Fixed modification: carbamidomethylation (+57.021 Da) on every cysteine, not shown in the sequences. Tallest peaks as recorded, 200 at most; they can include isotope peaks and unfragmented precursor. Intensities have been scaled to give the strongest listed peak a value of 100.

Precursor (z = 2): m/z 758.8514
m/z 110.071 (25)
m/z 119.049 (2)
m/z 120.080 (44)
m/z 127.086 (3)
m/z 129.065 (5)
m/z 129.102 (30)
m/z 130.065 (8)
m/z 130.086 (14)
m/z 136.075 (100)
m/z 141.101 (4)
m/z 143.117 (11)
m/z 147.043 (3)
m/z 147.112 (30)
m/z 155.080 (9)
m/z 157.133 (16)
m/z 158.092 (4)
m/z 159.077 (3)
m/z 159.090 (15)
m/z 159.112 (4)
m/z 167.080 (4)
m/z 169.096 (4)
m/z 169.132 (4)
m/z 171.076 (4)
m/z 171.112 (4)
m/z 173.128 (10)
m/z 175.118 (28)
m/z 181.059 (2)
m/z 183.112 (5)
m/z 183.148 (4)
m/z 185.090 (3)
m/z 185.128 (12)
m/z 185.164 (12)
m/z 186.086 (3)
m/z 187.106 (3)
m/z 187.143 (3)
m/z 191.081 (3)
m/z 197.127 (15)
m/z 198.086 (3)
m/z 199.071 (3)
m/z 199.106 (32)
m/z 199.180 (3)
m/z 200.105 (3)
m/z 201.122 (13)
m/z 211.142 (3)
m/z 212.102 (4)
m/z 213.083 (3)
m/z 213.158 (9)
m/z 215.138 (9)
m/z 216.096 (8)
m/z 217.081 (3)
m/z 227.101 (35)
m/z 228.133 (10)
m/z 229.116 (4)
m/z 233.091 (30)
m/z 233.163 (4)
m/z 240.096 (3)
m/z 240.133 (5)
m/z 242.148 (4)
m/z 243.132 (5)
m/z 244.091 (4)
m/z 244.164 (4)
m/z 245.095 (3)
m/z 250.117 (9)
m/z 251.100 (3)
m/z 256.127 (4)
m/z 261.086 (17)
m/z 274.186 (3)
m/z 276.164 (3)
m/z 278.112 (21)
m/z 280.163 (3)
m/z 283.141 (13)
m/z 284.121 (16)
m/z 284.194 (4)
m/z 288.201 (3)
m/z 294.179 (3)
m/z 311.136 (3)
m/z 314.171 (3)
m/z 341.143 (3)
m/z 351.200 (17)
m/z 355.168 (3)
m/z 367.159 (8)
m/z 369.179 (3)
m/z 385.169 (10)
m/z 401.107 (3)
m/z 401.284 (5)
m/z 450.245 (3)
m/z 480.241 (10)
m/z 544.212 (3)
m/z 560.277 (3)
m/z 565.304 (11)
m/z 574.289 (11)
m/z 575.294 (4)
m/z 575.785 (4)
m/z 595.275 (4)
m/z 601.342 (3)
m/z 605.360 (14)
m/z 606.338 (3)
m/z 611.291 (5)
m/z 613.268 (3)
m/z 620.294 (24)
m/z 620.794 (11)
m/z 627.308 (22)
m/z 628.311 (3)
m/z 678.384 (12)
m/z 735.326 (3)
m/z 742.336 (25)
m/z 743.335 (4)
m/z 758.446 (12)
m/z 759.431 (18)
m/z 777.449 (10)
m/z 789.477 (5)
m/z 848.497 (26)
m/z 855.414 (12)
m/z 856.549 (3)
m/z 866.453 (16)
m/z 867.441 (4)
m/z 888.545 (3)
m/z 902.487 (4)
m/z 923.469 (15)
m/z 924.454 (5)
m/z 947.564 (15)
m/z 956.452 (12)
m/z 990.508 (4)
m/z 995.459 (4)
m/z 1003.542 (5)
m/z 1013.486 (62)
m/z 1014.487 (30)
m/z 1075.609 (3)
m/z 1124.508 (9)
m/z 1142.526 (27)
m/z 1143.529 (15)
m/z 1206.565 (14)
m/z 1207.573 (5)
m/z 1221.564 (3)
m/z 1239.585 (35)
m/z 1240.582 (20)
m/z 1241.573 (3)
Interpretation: YNPEGTIDFEGFK
How sure: 0.99
Mods: none | Chemical formula: C70H97N15O23 | Precursor error: +0.0 ppm | Share of listed intensity explained: 53% | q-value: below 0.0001 | Neutral mass: 1515.688 Da | Order taken from the database: Y1-N2, G5-T6
What each peak is:
ion	m/z
immonium F	120.08
y1-H2O	129.10
y1-NH3	130.09
immonium Y	136.08
y1	147.11
GT internal	159.08
TI-CO internal	187.14
TI-H2O internal	197.13
PE-CO internal	199.11
ID-CO internal	201.12
NP internal	212.10
TI internal	215.14
PE internal	227.10
ID internal	229.12
a2	250.12
b2-NH3	261.09
b2	278.11
PEG internal	284.12
y2	294.18
NPE internal	341.14
y3	351.20
PEGT internal	385.17
y4	480.24
y11-H2O 2+	611.29
y11 2+	620.29
y11 2+ M+1	620.79
y5	627.31
y5 M+1	628.31
y6	742.34
y6 M+1	743.34
y7	855.41
y9	1013.49
y9 M+1	1014.49
y10-H2O	1124.51
y10	1142.53
y10 M+1	1143.53
y11-H2O	1221.56
y11	1239.59
y11 M+1	1240.58

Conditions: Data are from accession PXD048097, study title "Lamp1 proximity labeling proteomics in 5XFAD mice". This sample is of Mus musculus origin. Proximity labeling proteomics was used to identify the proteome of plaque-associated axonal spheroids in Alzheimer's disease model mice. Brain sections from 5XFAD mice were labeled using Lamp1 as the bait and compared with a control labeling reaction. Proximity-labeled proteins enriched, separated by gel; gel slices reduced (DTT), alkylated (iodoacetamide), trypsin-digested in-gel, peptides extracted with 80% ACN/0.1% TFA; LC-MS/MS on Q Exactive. The sample: treatment: proximity labeling with Lamp1 bait. Digestion: trypsin. Peptides were fragmented with HCD and the spectra were recorded on Q Exactive.